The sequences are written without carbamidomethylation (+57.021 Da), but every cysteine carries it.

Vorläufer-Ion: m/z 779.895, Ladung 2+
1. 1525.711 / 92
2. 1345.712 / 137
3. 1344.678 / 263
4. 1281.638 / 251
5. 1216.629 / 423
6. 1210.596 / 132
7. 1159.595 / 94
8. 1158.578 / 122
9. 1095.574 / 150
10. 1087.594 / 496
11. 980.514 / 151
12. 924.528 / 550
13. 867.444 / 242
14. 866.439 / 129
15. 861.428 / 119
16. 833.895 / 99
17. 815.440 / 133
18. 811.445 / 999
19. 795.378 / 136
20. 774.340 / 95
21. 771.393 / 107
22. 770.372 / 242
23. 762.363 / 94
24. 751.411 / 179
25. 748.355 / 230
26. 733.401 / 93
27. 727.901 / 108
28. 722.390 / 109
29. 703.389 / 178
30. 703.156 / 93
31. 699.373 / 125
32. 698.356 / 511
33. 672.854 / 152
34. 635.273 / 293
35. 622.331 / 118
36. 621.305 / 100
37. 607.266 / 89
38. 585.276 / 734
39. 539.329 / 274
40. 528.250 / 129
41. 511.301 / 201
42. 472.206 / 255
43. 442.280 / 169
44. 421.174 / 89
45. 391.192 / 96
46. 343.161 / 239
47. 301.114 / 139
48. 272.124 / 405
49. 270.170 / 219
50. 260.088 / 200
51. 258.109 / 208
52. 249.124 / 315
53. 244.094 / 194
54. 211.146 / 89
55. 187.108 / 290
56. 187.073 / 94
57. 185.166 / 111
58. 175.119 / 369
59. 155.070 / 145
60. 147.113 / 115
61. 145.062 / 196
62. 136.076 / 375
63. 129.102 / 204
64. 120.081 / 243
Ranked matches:
1) DVGAQ[Deamidated]YIIIGHSER, probability 99%
Modified residues: deamidation on Q5; Molecular formula: C68H107N19O23; Calculated monoisotopic mass: 1557.7787 Da; Matched intensity: 54%; Bonds covered: 12 of 13; Order not fixed by the main ion series: S12-E13
Annotated peaks:
  136.08 Y immonium
  175.12 y1
  187.11 a2
  258.11 internal-GAQ[Deamidated]
  272.12 b3
  343.16 b4
  391.19 y3
  421.17 internal-GAQ[Deamidated]Y
  472.21 b5
  528.25 y4
  585.28 y5
  635.27 b6
  672.85 y12^2
  698.36 y6
  722.39 y13^2
  748.36 b7
  771.39 precursor-17^2
  811.45 y7
  861.43 b8
  924.53 y8
  1087.59 y9
  1216.63 y10
  1344.68 y12

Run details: Cleavage enzyme: trypsin. The fragmentation method was HCD, and the measurements were made on LTQ Orbitrap Elite.